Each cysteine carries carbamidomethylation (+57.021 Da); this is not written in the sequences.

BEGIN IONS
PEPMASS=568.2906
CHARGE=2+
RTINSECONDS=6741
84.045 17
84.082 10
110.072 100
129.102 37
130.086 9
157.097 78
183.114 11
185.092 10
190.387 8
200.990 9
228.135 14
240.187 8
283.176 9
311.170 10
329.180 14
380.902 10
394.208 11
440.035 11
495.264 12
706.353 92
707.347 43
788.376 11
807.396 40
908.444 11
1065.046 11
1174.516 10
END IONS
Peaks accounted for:
495.264  y4
706.353  y6 +PN
807.396  y7 +T
908.444  y8 +T
157.097  b2 +VG
228.135  b3 +A
329.180  b4 +T
130.086  y1-NH3
311.170  b4-H2O
129.102  a2
84.082  Imm-K-NH3
Sequence: VGATTPNSFNK (99%)
Modifications: none
Elemental formula: C49H78N14O17
Explained intensity: 54%
Bond coverage: 5 of 10
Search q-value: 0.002
Stretches of unproven order: V1-G2, P6-N7, S8-K11

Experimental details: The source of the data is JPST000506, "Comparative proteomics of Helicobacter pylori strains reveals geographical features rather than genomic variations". The sample: organism: Helicobacter pylori. Proteolysis was carried out with trypsin.